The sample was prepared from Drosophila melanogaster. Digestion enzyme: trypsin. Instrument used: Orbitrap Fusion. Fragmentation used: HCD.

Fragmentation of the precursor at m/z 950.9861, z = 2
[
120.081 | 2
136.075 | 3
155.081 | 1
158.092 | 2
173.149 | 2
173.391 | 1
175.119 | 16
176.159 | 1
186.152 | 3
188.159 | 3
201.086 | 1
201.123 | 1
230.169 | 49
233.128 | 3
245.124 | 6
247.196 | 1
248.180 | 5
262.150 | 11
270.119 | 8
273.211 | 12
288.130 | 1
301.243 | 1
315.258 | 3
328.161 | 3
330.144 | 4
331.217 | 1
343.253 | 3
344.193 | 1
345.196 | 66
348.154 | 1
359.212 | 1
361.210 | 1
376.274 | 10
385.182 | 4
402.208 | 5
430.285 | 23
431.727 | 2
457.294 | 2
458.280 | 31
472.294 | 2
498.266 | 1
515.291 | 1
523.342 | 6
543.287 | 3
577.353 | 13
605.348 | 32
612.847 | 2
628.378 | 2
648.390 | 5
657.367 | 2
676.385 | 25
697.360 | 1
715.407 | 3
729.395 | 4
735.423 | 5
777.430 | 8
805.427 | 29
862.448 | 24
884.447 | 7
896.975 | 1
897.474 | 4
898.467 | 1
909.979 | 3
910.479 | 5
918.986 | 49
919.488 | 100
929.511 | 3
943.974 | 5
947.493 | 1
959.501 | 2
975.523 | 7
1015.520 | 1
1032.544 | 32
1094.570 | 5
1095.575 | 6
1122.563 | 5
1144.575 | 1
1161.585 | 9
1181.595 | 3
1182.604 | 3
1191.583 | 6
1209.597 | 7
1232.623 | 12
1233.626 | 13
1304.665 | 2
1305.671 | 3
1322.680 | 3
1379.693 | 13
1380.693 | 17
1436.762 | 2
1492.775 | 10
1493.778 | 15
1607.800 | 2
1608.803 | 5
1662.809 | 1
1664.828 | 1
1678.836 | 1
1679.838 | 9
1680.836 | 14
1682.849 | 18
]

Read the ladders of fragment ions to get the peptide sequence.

At charge 2+, a precursor m/z of 950.9861 gives a neutral mass of 1899.958 Da.

b ladder as read from the N-terminus, with a proton (1.007) as the base:
b1 345.196: +344.189 = D with the terminal +229.16
b2 458.280: +113.084 = L/I
b3 605.348: +147.068 = F
b4 676.385: +71.037 = A
b5 805.427: +129.042 = E
b6 862.448: +57.021 = G
b7 959.501: +97.053 = P
b8 1122.563: +163.062 = Y
b9 1209.597: +87.034 = S
b10 1322.680: +113.083 = L/I
b12 1492.775: +170.095 = tentatively A + V, or G + L/I, order unknown
From the end of the b ladder to the whole peptide (MH+, less water): 390.18 = an unresolved gap

These singly charged ions give only part of the sequence: [TMT6plex]-DLFAEGPYSL[gap 170.095][gap 390.18]. Any L could be I.

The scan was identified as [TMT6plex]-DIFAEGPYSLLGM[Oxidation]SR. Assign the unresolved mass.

Gap 170.095 -> LG (170.106)
Gap 390.18 -> M[Oxidation]SR (390.169)
Whole peptide: calculated 1899.960 Da, measured 1899.958.

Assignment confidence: 99%
Annotated peaks:
| m/z | ion |
|---|---|
| 120.081 | immonium F |
| 136.075 | immonium Y |
| 158.092 | y1-17 |
| 175.119 | y1 |
| 230.169 | intact tag |
| 245.124 | y2-17 |
| 262.150 | y2 |
| 330.144 | internal FAE-18 |
| 345.196 | b1 |
| 348.154 | internal FAE |
| 402.208 | y4-64 |
| 430.285 | a2 |
| 458.280 | b2 |
| 515.291 | y5-64 |
| 577.353 | a3 |
| 605.348 | b3 |
| 628.378 | y6-64 |
| 648.390 | a4 |
| 676.385 | b4 |
| 715.407 | y7-64 |
| 777.430 | a5 |
| 805.427 | b5 |
| 862.448 | b6 |
| 918.986 | parent-64^2 |
| 919.488 | parent-64^2 M+1 |
| 959.501 | b7 |
| 975.523 | y9-64 |
| 1032.544 | y10-64 |
| 1094.570 | a8 |
| 1095.575 | a8 M+1 |
| 1122.563 | b8 |
| 1161.585 | y11-64 |
| 1181.595 | a9 |
| 1182.604 | a9 M+1 |
| 1191.583 | b9-18 |
| 1209.597 | b9 |
| 1232.623 | y12-64 |
| 1233.626 | y12-64 M+1 |
| 1304.665 | b10-18 |
| 1322.680 | b10 |
| 1379.693 | y13-64 |
| 1380.693 | y13-64 M+1 |
| 1492.775 | b12 |
| 1493.778 | b12 M+1 |